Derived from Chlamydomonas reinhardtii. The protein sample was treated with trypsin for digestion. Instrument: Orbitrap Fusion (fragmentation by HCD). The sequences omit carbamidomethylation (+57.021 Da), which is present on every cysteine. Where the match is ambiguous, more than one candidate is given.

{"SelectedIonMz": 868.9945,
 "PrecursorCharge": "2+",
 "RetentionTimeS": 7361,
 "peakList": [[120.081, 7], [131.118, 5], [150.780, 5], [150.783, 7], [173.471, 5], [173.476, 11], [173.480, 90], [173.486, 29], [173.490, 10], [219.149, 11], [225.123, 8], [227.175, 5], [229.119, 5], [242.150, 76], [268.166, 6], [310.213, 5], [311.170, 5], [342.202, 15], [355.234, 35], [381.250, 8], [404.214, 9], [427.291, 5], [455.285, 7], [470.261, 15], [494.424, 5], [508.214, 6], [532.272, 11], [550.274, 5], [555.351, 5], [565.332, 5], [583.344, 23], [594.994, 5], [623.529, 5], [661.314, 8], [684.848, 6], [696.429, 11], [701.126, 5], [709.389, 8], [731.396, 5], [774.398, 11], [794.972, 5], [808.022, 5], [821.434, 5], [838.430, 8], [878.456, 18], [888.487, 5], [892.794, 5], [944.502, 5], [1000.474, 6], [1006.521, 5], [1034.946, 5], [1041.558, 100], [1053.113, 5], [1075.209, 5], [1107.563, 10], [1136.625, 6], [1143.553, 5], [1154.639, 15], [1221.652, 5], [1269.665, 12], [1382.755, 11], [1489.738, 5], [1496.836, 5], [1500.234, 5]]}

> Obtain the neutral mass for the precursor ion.
M = (m/z − 1.00728) × 2 = 1735.974 Da.

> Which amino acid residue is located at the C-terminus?
K, lysine.

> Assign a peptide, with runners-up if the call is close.
1. IQLLDLPGIIEGAAEGK [very high]

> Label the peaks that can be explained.
  225.123 b2-NH3
  227.175 int. LL
  229.119 int. LD
  242.150 b2
  268.166 int. LPG
  342.202 int. LLD
  355.234 b3
  381.250 int. LPGI
  404.214 y4
  455.285 int. LLDL
  470.261 int. QLLD
  532.272 y6
  555.351 a5
  565.332 b5-H2O
  583.344 b5
  661.314 y7
  696.429 b6
  774.398 y8
  944.502 y10
  1041.558 y11
  1136.625 y12-H2O
  1154.639 y12
  1269.665 y13
  1382.755 y14
Further peaks fit a co-eluting peptide: FVGTGYFDLVSTVITQGTSSTNALK, charge 3, m/z 869.45; its peaks: y8 821.434, y9 878.456, b9 1000.474, y10 1006.521, y11 1107.563